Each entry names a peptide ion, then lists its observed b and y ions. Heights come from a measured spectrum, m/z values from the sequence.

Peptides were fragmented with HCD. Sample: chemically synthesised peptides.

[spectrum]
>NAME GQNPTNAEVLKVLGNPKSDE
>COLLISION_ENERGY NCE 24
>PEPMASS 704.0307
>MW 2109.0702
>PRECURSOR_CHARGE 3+
m/z,Intensität,Zuordnung
148.060,21,y1
186.087,800,b2
263.087,7,y2
300.130,289,b3
350.119,11,y3
397.183,6,b4
430.211,6,y8^2
478.214,4,y4
479.746,4,y9^2
498.231,8,b5
543.793,21,y10^2
575.267,65,y5
576.804,2,b11^2
600.335,16,y11^2
612.274,11,b6
626.338,15,b12^2
649.869,19,y12^2
682.880,13,b13^2
711.391,3,b14^2
714.391,33,y13^2
746.332,99,y7
749.909,45,y14^2
806.931,37,y15^2
857.455,66,y16^2
859.416,43,y8
880.986,4,b17^2
905.981,1000,y17^2
911.422,3,b9
924.502,2,b18^2
958.484,22,y9
963.002,749,y18^2
982.016,3,b19^2
1024.506,4,b10
1086.579,9,y10
1199.663,5,y11
1427.774,3,y13

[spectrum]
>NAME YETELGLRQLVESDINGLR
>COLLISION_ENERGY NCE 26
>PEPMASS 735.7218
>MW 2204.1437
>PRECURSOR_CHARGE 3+
m/z,Intensität,Zuordnung
175.119,48,y1
293.113,375,b2
345.224,31,y3
394.161,65,b3
452.230,11,y8^2
459.267,79,y4
501.764,12,y9^2
523.203,50,b4
545.780,111,b9^2
572.352,106,y5
602.322,86,b10^2
622.336,11,y11^2
636.288,48,b5
651.856,58,b11^2
687.378,68,y6
693.309,17,b6
700.386,112,y12^2
716.378,44,b12^2
756.928,65,y13^2
759.894,14,b13^2
774.410,202,y7
785.439,592,y14^2
806.393,17,b7
817.407,39,b14^2
841.981,343,y15^2
903.453,388,y8
906.502,180,y16^2
957.026,1000,y17^2
962.494,26,b8
1002.521,158,y9
1021.547,139,y18^2
1090.553,65,b9
1115.605,14,y10
1203.637,51,b10
1243.664,12,y11
1302.705,29,b11
1431.748,11,b12

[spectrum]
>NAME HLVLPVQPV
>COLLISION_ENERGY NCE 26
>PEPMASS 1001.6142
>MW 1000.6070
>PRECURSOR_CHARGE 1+
m/z,Intensität,Zuordnung
251.150,140,b2
343.198,50,y3
350.219,205,b3
463.303,828,b4
539.319,561,y5
652.403,272,y6
659.424,251,b6
787.482,1000,b7

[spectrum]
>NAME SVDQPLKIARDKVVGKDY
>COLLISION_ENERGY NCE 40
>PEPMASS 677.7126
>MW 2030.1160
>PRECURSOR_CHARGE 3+
m/z,Intensität,Zuordnung
182.081,612,y1
187.108,1000,b2
297.108,222,y2
302.135,336,b3
425.203,194,y3
430.193,24,b4
482.225,261,y4
581.293,113,y5
632.356,44,y11^2
676.388,39,b12^2
696.404,58,y12^2
752.946,29,y13^2
775.457,63,b14^2
801.472,117,y14^2
808.456,43,y7
881.509,21,b8
923.015,23,y16^2
1079.584,17,y9
1150.621,89,y10
1263.706,104,y11
1391.801,69,y12
1504.885,34,y13
1601.937,49,y14

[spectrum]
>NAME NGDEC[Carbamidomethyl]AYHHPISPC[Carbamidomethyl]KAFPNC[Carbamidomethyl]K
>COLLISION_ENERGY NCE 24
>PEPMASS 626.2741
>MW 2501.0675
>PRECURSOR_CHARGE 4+
m/z,Intensität,Zuordnung
147.113,115,y1
172.072,388,b2
259.623,54,y4^2
287.099,176,b3
307.143,63,y2
333.157,34,y5^2
416.141,95,b4
432.723,39,y7^2
473.569,252,y12^3
518.239,645,y4
519.255,193,y13^3
542.699,112,b9^2
561.265,127,y9^2
564.941,129,y14^3
589.584,40,b15^3
604.781,151,y10^2
613.263,188,b16^3
619.296,156,y15^3
642.975,191,y16^3
662.286,150,b17^3
665.308,342,y5
691.283,43,b12^2
696.318,469,y17^3
709.850,516,y12^2
736.345,251,y6
739.333,717,y18^3
777.675,828,y19^3
785.995,47,b20^3
796.682,1000,y20^3
819.825,158,b14^2
846.909,70,y14^2
864.440,37,y7
883.872,104,b15^2
947.331,66,b8
1084.390,53,b9

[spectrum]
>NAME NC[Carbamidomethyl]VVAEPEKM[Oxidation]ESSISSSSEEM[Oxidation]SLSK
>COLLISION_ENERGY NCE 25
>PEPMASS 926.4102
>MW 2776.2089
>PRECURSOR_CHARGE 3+
m/z,Intensität,Zuordnung
234.145,13,y2
275.081,32,b2
374.149,37,b3
473.218,29,b4
652.286,10,b11^2
673.297,33,b6
695.802,24,b12^2
739.319,13,b13^2
795.861,9,b14^2
839.377,40,b15^2
839.382,40,y7
926.414,1000,y8
1013.446,41,y9
1052.967,54,y19^2
1100.478,40,y10
1117.488,8,y20^2
1153.006,39,y21^2
1187.510,101,y11
1202.541,46,y22^2
1252.075,28,y23^2

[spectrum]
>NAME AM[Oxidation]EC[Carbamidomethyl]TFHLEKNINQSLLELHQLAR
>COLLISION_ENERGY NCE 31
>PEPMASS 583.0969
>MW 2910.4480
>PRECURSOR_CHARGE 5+
m/z,Intensität,Zuordnung
175.119,330,y1
219.080,281,b2
246.156,123,y2
312.682,531,y5^2
348.122,58,b3
359.240,361,y3
369.224,497,y6^2
433.746,120,y7^2
487.299,1000,y4
490.288,531,y8^2
546.830,357,y9^2
590.346,670,y10^2
593.008,69,y15^3
624.358,860,y5
636.022,79,y16^3
654.375,232,y11^2
673.716,160,y17^3
689.300,87,b11^2
711.397,343,y12^2
719.403,219,y18^3
737.442,332,y6
767.939,93,y13^2
768.425,107,y19^3
802.108,81,y20^3
824.960,94,y14^2
855.452,95,y21^3
866.484,430,y7
898.466,60,y22^3
953.529,70,y16^2
979.568,341,y8
1092.652,79,y9
1144.556,44,b19^2
1179.684,96,y10
1421.786,38,y12

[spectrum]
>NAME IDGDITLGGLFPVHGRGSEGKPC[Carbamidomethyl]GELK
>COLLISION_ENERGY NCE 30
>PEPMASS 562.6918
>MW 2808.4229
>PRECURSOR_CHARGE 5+
m/z,Intensität,Zuordnung
147.113,77,y1
229.118,135,b2
260.197,130,y2
286.140,48,b3
352.176,63,y6^2
401.167,200,b4
444.734,21,y8^2
446.261,11,y4
504.584,174,y14^3
514.251,52,b5
537.607,92,y15^3
569.958,1000,y16^3
606.292,13,y5
615.298,120,b6
618.981,429,y17^3
656.676,12,y18^3
675.683,90,y19^3
687.843,135,y13^2
694.690,367,y20^3
703.344,257,y6
728.383,23,b7
732.385,62,y21^3
756.373,350,y14^2
766.067,24,y22^3
805.907,137,y15^2
842.425,85,b9
854.433,884,y16^2
888.461,31,y8
927.968,131,y17^2
955.509,26,b10
1013.020,26,y19^2
1041.531,70,y20^2

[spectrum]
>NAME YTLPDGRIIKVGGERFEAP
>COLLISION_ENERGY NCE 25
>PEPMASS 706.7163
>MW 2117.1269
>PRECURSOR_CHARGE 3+
m/z,Intensität,Zuordnung
116.071,154,y1
187.108,46,y2
265.118,164,b2
481.241,42,y9^2
545.288,40,y10^2
579.338,58,b10^2
628.872,189,b11^2
657.382,45,b12^2
764.933,71,y14^2
862.405,212,y8
870.973,1000,y16^2
927.515,265,y17^2
961.474,140,y9
978.039,100,y18^2
1002.039,212,b18^2
1029.573,38,b9
1157.668,39,b10

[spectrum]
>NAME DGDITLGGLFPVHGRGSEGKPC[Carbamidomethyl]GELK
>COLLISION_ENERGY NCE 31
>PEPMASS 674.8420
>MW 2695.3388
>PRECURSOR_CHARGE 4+
m/z,Intensität,Zuordnung
147.113,96,y1
173.056,156,b2
260.197,132,y2
288.083,1000,b3
352.176,42,y6^2
401.167,139,b4
444.734,19,y8^2
446.261,16,y4
502.214,192,b5
504.584,34,y14^3
509.255,20,y9^2
537.607,13,y15^3
569.958,381,y16^3
606.292,13,y5
615.298,41,b6
618.981,360,y17^3
656.676,39,y18^3
659.333,26,y12^2
665.341,12,b20^3
675.683,194,y19^3
687.843,93,y13^2
690.351,28,b14^2
694.690,652,y20^3
703.344,154,y6
732.385,291,y21^3
756.373,132,y14^2
766.067,215,y22^3
796.913,22,b16^2
803.762,14,y23^3
805.907,52,y15^2
840.429,12,b17^2
842.425,23,b9
854.433,986,y16^2
888.461,23,y8
927.968,297,y17^2
984.510,40,y18^2
1013.020,51,y19^2
1041.531,359,y20^2
1098.073,28,y21^2

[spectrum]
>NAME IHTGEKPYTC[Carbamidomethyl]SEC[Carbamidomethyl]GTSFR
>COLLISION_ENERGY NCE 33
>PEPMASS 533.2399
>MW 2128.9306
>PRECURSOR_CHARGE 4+
m/z,Intensität,Zuordnung
175.119,278,y1
205.113,14,y3^2
251.150,827,b2
255.637,37,y4^2
322.187,218,y2
352.198,144,b3
364.163,145,y6^2
409.219,592,y3
463.740,76,b8^2
510.267,368,y4
514.264,122,b9^2
538.262,115,b5
567.289,1000,y5
594.279,164,b10^2
637.795,156,b11^2
666.357,54,b6
702.317,123,b12^2
727.319,576,y6
856.362,29,y7
1027.521,19,b9

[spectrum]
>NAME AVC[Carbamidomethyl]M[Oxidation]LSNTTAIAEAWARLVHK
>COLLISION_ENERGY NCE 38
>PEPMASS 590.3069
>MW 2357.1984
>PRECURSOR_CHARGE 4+
m/z,Intensität,Zuordnung
147.113,578,y1
171.113,440,b2
284.172,478,y2
331.143,254,b3
455.275,93,y7^2
478.179,170,b4
490.793,210,y8^2
555.314,232,y9^2
590.833,1000,y10^2
647.375,530,y11^2
682.893,662,y12^2
723.462,247,y6
733.417,197,y13^2
792.338,110,b7
909.542,249,y7
980.579,311,y8
1109.621,227,y9
1180.659,340,y10

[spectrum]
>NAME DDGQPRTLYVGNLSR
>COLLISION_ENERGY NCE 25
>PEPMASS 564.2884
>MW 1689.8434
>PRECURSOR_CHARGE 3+
m/z,Intensität,Zuordnung
175.119,14,y1
231.061,150,b2
245.143,8,y4^2
262.151,41,y2
273.653,8,y5^2
288.083,39,b3
323.188,79,y6^2
375.235,37,y3
385.675,15,b7^2
404.719,45,y7^2
416.141,96,b4
442.217,61,b8^2
489.278,91,y4
523.749,108,b9^2
546.299,552,y5
573.283,50,b10^2
589.836,15,y10^2
601.794,8,b11^2
638.362,1000,y11^2
645.368,239,y6
669.295,10,b6
702.391,60,y12^2
730.902,355,y13^2
770.343,26,b7
788.416,19,y14^2
808.431,144,y7
883.427,104,b8
1046.490,139,b9
1145.559,9,b10

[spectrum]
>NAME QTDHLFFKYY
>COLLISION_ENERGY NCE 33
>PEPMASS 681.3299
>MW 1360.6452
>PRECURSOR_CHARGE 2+
m/z,Intensität,Zuordnung
182.081,390,y1
230.114,83,b2
345.140,1000,b3
345.145,1000,y2
473.239,280,y3
482.199,264,b4
509.261,79,b8^2
509.263,79,y7^2
566.777,26,y8^2
590.793,144,b9^2
595.283,475,b5
617.301,34,y9^2
620.308,112,y4
742.352,554,b6
767.376,67,y5
880.460,32,y6
889.420,665,b7
1017.515,149,b8
1017.519,149,y7
1132.546,41,y8